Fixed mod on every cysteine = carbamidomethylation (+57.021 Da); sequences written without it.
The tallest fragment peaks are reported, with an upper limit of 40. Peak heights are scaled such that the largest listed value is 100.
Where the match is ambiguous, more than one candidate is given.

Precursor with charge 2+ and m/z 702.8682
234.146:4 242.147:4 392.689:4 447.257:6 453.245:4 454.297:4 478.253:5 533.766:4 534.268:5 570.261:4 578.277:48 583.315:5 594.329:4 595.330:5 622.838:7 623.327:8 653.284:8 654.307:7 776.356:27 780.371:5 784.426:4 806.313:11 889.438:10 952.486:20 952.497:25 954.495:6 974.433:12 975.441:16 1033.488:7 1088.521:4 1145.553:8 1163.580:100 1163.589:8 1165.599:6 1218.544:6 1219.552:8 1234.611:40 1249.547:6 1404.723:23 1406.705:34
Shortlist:
- VAAPNPNFFVGGSK	secure
Modifications: none
Precursor mass error: +1.5 ppm
Intensity explained: 44%
Bond coverage: 7 of 13
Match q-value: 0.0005
Peptide ends: one end was not made by the enzyme
Peak labels: 234.146 [y2], 242.147 [b3], 447.257 [y5], 453.245 [b5], 533.766 [y10++], 534.268 [y10++ M+1], 570.261 [internal PNPNF], 594.329 [y6], 952.486 [y9], 1145.553 [y11-H2O], 1163.580 [y11], 1234.611 [y12], 1404.723 [prec]

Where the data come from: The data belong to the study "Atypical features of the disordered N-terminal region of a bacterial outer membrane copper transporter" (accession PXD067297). Species of origin: Caulobacter vibrioides NA1000. Experimental condition: strain: NA1000; medium: PYE. enzyme=trypsin. MS/MS acquired on timsTOF Pro.